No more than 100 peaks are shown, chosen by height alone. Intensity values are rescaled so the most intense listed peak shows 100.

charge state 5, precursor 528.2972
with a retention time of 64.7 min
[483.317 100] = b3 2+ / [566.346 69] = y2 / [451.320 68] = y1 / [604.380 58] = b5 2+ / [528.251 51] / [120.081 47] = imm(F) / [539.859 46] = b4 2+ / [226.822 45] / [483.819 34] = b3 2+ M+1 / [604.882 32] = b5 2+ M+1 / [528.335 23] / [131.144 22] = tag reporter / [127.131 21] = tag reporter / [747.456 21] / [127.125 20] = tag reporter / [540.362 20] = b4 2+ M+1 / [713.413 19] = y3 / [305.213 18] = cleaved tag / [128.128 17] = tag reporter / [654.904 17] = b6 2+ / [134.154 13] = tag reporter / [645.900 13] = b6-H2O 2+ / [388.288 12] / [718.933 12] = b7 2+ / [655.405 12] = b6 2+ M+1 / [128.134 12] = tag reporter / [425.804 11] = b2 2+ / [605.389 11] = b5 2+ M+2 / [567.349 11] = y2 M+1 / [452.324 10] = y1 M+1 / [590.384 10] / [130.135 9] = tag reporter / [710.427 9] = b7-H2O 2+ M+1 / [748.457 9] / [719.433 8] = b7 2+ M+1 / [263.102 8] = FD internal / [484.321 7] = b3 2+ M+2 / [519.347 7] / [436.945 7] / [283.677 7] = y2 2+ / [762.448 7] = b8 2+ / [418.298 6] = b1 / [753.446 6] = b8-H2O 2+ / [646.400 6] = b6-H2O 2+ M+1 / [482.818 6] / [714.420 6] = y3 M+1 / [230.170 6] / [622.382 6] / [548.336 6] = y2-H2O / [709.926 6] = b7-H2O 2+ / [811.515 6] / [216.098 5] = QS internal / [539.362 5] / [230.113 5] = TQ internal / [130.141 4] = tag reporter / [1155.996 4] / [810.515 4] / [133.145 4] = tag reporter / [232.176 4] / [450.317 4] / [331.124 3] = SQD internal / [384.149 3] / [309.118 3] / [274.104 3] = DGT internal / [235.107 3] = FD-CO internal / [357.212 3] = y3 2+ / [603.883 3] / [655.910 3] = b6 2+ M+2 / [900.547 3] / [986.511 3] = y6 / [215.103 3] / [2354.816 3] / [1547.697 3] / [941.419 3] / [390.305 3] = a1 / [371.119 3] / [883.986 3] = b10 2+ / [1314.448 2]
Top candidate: [+304.2071]-LK[+304.2071]DLETQSQDGTFDK[+304.2071], 0.99
Mods: a TMTpro tag on the N-terminus, a TMTpro tag on K2 and a TMTpro tag on K15; Formula: C97[13C]21H192N22[15N]6O38; Matched intensity: 77%; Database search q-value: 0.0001; Precursor neutral mass: 2636.450 Da

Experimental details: Proteins were cut into peptides with trypsin. Source instrument: Orbitrap Fusion Lumos.